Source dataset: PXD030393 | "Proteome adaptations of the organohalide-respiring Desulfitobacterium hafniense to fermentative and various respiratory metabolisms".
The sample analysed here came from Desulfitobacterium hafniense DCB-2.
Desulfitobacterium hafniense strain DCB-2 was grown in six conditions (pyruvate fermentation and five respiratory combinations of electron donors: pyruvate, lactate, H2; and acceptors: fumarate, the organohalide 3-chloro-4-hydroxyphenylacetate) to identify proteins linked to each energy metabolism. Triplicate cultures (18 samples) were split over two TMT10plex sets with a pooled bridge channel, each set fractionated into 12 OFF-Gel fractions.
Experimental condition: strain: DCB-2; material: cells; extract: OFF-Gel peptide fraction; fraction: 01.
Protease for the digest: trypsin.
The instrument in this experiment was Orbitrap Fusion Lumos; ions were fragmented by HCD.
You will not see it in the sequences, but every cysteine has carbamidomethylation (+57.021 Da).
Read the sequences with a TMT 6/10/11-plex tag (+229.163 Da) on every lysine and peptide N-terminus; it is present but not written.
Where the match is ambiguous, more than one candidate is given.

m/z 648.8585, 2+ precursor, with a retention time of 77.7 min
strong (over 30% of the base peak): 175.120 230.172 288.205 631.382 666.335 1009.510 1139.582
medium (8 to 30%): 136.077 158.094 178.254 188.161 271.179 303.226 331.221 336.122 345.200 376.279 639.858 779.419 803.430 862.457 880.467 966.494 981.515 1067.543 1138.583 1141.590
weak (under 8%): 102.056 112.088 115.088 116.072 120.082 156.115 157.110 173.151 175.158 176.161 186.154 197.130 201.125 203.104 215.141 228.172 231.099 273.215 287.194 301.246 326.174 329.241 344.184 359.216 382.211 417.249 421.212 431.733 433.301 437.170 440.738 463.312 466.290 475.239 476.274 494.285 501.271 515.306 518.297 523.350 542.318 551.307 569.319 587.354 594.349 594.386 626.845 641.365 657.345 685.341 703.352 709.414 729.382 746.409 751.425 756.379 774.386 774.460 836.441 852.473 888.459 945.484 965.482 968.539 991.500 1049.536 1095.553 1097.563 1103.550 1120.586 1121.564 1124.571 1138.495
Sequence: TYGDITELR (prob. 0.99)
Modifications: only the fixed ones
Monoisotopic mass: 1295.6924 Da
Mass error: +7.7 ppm
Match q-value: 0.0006
From protein: 4Fe-4S ferredoxin iron-sulfur binding domain protein (Dhaf_3360, B8G2M8)
Cleavage: one end was not made by the enzyme
Peaks accounted for:
666.335,b4
288.205,y2
230.172,tag ion
175.120,y1
631.382,y5
1009.510,b7
779.419,b5
880.467,b6
966.494,y8
331.221,b1
158.094,y1-NH3
271.179,y2-NH3
862.457,b6-H2O
303.226,a1
803.430,y7
336.122,internal YGD
136.077,Y immonium
981.515,a7
639.858,prec-H2O²⁺
494.285,b2
991.500,b7-H2O
231.099,internal TE
551.307,b3
518.297,y4
215.141,internal IT
475.239,y8-NH3²⁺
466.290,a2
102.056,E immonium
197.130,internal IT-H2O
344.184,internal ITE
852.473,a6
326.174,internal ITE-H2O
746.409,y6
751.425,a5
501.271,y4-NH3
112.088,R-NH3 immonium
417.249,y3
729.382,y6-NH3
203.104,internal TE-CO
476.274,b2-H2O
157.110,y1-H2O